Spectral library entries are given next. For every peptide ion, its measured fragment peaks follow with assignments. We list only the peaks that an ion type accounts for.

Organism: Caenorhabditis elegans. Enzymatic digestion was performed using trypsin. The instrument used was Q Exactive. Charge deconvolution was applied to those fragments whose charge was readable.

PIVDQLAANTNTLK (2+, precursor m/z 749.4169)
147.112 22 y1
183.149 100 a2
211.143 100 b2
425.240 21 b4
690.379 10 y6
832.450 56 y8
945.536 18 y9
1188.610 11 y11
Est. probability: 0.99

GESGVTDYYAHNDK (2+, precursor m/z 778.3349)
159.076 9 a2
187.071 35 b2
244.127 10 y2-18
313.115 11 b4-18
376.184 12 y3
513.239 34 y4
584.279 42 y5
747.336 6 y6
910.405 18 y7
1025.432 25 y8
1126.477 100 y9
1282.561 6 y11
Est. probability: 0.99